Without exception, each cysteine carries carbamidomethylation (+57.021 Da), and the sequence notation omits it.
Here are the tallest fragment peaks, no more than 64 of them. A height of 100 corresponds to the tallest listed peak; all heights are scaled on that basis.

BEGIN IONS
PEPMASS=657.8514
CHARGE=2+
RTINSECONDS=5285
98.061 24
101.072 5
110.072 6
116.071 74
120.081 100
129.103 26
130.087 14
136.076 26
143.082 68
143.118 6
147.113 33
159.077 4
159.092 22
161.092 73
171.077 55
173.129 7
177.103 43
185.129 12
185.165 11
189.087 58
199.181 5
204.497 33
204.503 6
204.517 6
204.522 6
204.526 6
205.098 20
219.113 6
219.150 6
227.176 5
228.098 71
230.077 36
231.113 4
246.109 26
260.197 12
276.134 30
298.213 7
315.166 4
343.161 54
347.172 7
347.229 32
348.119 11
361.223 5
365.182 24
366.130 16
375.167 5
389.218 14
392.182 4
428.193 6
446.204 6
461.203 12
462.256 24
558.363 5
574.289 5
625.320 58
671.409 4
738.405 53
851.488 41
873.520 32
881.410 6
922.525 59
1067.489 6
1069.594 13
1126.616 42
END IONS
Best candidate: STGFALIYDSLK, 99%
Modified residues: none
Theoretical neutral mass: 1313.6867 Da
Order not fixed by the main ion series: S1-T2
Fragment ions: 120.081 [F immonium] | 129.103 [y1-H2O] | 130.087 [y1-NH3] | 136.076 [Y immonium] | 147.113 [y1] | 159.077 [int. TG] | 161.092 [a2] | 171.077 [b2-H2O] | 177.103 [int. GF-CO] | 185.129 [int. AL] | 189.087 [b2] | 199.181 [int. LI-CO] | 205.098 [int. GF] | 219.113 [int. FA] | 227.176 [int. LI] | 228.098 [b3-H2O] | 246.109 [b3] | 260.197 [y2] | 276.134 [int. GFA] | 298.213 [int. ALI] | 347.229 [y3] | 348.119 [int. YDS-H2O] | 366.130 [int. YDS] | 375.167 [b4-H2O] | 389.218 [int. GFAL] | 392.182 [int. IYD] | 446.204 [b5-H2O] | 462.256 [y4] | 625.320 [y5] | 738.405 [y6] | 851.488 [y7] | 922.525 [y8] | 1069.594 [y9] | 1126.616 [y10]

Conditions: The digesting enzyme was trypsin. The spectra were recorded on Q Exactive.